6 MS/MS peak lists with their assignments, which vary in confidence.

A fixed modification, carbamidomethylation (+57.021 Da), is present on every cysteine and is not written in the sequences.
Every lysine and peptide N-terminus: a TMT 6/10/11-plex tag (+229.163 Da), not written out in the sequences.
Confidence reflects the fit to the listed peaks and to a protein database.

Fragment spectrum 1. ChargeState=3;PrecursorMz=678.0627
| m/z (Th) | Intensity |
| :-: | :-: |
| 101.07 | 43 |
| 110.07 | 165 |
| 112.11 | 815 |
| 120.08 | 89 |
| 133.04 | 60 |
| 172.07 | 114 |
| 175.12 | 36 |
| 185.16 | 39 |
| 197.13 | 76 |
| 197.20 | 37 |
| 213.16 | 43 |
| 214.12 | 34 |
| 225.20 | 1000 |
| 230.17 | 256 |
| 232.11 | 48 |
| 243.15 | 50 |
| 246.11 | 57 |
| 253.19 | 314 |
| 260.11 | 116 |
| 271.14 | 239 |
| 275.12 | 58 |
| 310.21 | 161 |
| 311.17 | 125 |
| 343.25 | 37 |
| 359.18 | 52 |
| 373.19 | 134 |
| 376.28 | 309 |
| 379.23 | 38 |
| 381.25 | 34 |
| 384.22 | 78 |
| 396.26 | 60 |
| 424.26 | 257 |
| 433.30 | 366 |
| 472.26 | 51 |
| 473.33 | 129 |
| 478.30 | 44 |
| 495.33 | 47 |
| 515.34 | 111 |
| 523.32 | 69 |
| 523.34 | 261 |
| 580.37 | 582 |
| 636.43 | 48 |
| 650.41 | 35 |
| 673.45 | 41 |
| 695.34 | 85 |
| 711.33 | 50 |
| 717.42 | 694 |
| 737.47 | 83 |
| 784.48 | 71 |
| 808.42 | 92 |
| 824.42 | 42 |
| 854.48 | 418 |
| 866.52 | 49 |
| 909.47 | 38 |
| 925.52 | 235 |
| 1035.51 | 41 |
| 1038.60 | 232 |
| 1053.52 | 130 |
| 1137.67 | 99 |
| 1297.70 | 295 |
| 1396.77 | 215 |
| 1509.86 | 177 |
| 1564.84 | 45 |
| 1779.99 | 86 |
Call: unassigned
Neutral mass: 2031.166 Da

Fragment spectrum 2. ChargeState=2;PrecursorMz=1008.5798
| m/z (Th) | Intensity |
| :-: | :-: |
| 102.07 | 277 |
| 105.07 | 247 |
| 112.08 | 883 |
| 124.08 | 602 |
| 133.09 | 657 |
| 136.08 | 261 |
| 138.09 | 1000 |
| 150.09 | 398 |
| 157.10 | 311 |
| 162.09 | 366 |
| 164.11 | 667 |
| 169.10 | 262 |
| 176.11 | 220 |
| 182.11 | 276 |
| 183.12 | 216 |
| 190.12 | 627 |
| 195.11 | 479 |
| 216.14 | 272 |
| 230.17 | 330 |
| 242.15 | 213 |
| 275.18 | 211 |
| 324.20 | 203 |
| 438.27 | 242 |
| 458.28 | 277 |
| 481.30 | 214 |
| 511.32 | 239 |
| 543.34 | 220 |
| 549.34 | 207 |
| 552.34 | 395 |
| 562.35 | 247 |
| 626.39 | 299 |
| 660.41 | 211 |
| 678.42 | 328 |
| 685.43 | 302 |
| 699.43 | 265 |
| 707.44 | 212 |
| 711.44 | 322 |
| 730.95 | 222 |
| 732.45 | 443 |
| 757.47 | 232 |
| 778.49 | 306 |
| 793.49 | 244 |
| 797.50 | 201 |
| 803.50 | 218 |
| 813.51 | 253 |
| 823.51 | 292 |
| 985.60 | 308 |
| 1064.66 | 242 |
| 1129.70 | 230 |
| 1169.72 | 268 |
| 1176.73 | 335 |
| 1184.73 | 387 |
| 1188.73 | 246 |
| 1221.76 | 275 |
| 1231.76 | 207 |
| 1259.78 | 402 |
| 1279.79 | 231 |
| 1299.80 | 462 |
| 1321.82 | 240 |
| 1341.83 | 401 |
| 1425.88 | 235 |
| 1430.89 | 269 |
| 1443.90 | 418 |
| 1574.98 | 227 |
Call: unidentified
Neutral mass: 2015.145 Da

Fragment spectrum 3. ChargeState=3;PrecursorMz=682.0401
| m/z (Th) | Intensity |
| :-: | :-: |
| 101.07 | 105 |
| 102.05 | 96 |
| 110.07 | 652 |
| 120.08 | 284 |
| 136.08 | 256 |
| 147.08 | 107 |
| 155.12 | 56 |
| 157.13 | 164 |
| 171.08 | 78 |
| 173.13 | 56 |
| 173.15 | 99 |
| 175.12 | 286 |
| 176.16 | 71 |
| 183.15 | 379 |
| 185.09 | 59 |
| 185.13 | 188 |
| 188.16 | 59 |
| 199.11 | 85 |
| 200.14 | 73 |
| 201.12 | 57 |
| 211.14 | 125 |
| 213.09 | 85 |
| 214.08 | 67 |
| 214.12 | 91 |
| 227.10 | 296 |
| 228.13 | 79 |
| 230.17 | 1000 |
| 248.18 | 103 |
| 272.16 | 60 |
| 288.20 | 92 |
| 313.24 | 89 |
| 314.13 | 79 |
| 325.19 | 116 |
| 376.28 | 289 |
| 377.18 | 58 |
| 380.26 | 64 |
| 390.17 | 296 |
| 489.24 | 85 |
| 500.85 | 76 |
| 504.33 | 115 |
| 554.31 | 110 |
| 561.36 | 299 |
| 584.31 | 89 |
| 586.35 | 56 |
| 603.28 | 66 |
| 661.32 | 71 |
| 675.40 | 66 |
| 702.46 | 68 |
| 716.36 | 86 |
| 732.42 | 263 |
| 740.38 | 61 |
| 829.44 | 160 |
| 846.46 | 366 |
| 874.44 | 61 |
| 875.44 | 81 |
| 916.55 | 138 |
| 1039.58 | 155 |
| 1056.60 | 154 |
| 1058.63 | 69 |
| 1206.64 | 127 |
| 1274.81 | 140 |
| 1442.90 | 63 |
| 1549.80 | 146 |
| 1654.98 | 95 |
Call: no reliable match
Neutral mass: 2043.098 Da

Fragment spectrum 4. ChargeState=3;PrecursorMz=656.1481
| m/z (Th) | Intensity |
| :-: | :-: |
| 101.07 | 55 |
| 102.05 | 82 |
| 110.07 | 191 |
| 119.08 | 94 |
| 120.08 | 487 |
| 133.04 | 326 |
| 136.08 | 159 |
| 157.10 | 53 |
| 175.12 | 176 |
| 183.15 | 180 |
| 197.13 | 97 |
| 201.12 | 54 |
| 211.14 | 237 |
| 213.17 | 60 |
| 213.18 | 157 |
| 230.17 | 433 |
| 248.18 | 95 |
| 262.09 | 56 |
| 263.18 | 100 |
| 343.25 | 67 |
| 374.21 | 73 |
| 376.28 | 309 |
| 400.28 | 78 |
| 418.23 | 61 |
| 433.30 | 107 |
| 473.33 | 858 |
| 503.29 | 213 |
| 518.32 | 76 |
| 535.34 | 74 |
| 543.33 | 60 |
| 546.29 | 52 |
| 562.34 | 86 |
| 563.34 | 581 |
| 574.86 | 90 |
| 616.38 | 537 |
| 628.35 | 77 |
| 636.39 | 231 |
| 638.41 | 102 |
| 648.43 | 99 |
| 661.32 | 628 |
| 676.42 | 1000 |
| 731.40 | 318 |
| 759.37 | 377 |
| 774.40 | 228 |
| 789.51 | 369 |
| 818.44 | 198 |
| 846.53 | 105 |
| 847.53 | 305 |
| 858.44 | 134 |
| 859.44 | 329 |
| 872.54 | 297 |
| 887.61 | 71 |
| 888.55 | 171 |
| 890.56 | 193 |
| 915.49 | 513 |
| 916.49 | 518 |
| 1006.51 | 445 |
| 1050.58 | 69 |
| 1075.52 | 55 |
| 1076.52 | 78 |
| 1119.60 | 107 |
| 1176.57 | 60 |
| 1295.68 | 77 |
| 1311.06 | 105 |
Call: unassigned
Neutral mass: 1965.422 Da

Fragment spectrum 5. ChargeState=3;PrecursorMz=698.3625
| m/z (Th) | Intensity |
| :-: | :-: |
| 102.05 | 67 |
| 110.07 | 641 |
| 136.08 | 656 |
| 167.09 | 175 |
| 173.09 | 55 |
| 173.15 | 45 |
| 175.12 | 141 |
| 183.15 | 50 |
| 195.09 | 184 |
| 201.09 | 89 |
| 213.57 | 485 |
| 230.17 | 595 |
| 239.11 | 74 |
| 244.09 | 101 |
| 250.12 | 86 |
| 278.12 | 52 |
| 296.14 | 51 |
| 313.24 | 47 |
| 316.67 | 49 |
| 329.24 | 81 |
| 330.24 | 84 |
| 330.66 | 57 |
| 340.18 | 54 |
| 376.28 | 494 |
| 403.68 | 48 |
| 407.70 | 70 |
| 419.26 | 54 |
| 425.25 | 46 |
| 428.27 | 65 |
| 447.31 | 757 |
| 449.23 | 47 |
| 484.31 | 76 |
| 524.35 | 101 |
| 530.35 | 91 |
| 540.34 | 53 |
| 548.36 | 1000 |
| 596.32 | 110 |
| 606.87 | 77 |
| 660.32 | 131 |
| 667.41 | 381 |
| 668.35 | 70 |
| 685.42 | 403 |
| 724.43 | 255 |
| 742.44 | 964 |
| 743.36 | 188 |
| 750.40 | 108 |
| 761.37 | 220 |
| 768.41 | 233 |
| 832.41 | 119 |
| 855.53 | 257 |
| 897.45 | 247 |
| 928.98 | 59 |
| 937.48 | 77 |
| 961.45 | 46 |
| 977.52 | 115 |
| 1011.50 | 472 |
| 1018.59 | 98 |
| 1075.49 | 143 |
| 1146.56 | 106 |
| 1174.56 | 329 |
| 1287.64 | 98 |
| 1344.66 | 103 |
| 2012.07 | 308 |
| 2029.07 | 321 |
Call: unidentified
Neutral mass: 2092.066 Da

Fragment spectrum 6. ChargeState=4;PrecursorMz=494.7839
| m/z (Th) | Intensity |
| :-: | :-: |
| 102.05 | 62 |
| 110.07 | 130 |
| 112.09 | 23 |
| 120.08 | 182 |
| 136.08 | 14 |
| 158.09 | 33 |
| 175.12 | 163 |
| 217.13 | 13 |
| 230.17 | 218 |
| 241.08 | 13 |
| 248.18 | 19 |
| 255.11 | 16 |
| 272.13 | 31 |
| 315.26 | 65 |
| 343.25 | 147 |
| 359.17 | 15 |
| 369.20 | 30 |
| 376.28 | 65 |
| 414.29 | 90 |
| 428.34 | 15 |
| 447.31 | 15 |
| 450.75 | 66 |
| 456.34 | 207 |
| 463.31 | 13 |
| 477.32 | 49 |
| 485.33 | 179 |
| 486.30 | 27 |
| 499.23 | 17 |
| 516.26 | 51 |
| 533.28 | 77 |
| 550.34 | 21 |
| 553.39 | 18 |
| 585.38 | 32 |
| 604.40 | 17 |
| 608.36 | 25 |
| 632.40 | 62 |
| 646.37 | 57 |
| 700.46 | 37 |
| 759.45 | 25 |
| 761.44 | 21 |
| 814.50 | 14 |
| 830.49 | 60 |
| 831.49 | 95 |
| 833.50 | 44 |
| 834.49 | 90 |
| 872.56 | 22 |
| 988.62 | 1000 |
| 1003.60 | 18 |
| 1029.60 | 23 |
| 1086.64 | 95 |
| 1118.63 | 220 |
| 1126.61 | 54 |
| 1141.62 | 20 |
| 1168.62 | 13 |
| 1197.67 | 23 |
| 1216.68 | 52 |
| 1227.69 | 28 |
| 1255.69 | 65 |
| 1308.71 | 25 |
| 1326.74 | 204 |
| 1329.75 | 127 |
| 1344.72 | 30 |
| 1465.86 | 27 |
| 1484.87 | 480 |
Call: IAAFEEGGKFVGHR - 98%
Formula: C85[13C]8H144N22[15N]2O23; Precursor error: +1.0 ppm; Species: Homo sapiens; Neutral mass: 1975.106 Da
Peak labels: y1 (175.12), y3 (369.20), y7 (1029.60), y8 (1086.64), y10 (1344.72), b1 (343.25), b2 (414.29), b3 (485.33), b4 (632.40), b5 (761.44), y1-NH3 (158.09), y9-H2O (1197.67), a1 (315.26), a4 (604.40), imm E (102.05), imm H (110.07), imm R-NH3 (112.09), imm F (120.08), cleaved tag (230.17)

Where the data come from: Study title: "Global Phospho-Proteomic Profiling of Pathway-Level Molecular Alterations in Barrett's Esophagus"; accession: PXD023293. Material from Homo sapiens was analysed. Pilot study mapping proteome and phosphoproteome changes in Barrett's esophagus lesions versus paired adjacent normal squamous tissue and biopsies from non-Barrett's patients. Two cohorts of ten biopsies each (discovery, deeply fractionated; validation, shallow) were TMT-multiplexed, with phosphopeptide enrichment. Digestion of the proteins employed trypsin. Mass spectrometer used: Q Exactive HF-X. Fragments with a clear isotope pattern were recalculated as singly charged ions.